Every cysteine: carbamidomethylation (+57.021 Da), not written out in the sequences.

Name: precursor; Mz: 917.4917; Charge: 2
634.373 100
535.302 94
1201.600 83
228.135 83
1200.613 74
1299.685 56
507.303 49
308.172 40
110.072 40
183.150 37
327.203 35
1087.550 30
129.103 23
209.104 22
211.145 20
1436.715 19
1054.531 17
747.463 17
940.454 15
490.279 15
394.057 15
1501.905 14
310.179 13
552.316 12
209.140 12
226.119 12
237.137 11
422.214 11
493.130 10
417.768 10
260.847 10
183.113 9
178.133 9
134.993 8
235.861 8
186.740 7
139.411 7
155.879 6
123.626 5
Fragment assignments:
- 634.373: b(6)
- 535.302: b(5)
- 228.135: b(2)
- 1200.613: y(9)
- 1299.685: y(10)
- 507.303: a(5)
- 308.172: internal-VAH
- 110.072: H immonium
- 327.203: b(3)
- 129.103: y(1)-H2O
- 209.104: internal-AH
- 1436.715: y(11)
- 747.463: b(7)
- 940.454: y(7)
- 310.179: y(2)
- 552.316: y(4)
- 209.140: internal-HV-CO
- 237.137: internal-HV
- 422.214: internal-NVAH
ID: LNVAHVLFMQENKYK
Reliability: confident
Other candidates: none
Elemental formula: C84H132N22O22S | Calculated mass: 1832.9607 Da | Matched intensity: 68% | Bond coverage: 9 of 14 | Residues whose order the peaks leave open: L1-N2, M9-E11, N12-K13, Y14-K15

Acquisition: The sample comes from Homo sapiens. Proteolysis: trypsin. MS2 fragmentation method: HCD.